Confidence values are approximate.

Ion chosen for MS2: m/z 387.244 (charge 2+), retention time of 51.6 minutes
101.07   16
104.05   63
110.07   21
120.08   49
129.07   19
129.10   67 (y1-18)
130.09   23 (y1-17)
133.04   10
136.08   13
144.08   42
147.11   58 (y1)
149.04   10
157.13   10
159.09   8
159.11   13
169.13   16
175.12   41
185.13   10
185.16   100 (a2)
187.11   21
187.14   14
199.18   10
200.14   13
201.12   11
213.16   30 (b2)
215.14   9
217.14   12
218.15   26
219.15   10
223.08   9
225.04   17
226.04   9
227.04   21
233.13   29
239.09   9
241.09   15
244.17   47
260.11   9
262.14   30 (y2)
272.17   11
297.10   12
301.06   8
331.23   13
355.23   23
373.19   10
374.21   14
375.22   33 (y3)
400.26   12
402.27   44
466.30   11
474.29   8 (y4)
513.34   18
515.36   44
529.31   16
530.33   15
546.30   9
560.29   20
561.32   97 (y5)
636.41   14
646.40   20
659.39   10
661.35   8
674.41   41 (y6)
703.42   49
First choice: VLSVLDK
Posterior probability: 0.99
PTMs: none; Monoisotopic mass: 772.4695 Da; Matched intensity: 33%; Bonds covered: 6 of 6; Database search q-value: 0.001; Residues the ladder does not order: none
Likely co-fragmented peptide: AGMIALAK (2+, m/z 387.73): 129.07 [b2], 218.15 [y2], 260.11 [b3], 331.23 [y3], 373.19 [b4], 402.27 [y4], 515.36 [y5], 646.40 [y6], 703.42 [y7]

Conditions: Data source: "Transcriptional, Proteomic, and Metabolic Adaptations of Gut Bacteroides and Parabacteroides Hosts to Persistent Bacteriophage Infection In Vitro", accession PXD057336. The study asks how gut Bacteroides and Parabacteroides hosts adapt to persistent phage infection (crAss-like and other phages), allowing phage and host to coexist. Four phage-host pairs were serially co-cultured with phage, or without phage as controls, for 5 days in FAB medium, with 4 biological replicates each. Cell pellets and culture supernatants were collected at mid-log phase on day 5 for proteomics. enzyme=trypsin. The fragmentation method was HCD, and the measurements were made on Orbitrap Exploris 480.